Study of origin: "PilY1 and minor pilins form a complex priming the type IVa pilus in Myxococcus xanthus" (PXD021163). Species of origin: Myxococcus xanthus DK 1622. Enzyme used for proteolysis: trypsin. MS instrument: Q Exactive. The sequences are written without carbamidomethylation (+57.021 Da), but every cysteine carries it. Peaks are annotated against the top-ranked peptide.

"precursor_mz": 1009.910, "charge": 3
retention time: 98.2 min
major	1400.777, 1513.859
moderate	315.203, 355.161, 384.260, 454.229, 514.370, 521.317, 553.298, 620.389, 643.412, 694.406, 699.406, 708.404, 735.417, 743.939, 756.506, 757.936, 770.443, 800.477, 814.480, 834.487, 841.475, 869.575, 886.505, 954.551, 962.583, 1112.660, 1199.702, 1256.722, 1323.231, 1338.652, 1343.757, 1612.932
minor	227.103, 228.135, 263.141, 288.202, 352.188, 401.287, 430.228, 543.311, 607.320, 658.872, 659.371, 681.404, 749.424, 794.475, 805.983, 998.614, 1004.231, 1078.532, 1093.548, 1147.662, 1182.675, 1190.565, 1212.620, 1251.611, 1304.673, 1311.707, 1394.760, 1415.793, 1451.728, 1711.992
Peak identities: 288.202 (y2 +IR), 401.287 (y3 +L), 514.370 (y4 +L), 643.412 (y5 +E), 756.506 (y6 +I), 869.575 (y7 +L), 998.614 (y8 +E), 1112.660 (y9 +N), 1199.702 (y10 +S), 1256.722 (y11 +G), 1343.757 (y12 +S), 1400.777 (y13 +G), 1513.859 (y14 +L), 1612.932 (y15 +V), 1711.992 (y16 +V), 384.260 (b4), 521.317 (b5 +H), 620.389 (b6 +V), 735.417 (b7 +D), 834.487 (b8 +V), 962.583 (b9 +K), 658.872 (b12++ +PEQ), 1415.793 (b13 +V), 708.404 (b13++), 757.936 (b14++ +V), 814.480 (b15++ +L), 886.505 (b17++ +GS), 1182.675 (y10-NH3), 699.406 (b13-H2O++), 749.424 (b14-NH3++), 1004.231 (precursor-NH3+++), 227.103 (int(PE)), 228.135 (int(QV)), 355.161 (int(PEQ)), 454.229 (int(PEQV)), 553.298 (int(PEQVV)), 659.371 (b12++ 13C)
Peptide candidates:
#1 KLAAHVDVKPEQVVLGSGSNELIELLIR | high, 99%
Share of listed intensity explained: 72%
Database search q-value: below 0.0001
Neutral mass: 3026.708 Da
Likely interfering peptide: VKESSGPFGFNAATGTYEDLLAAGVIDPAK (3+), giving 315.203 (y3), 430.228 (y4), 543.311 (y5), 770.443 (y8), 841.475 (y9)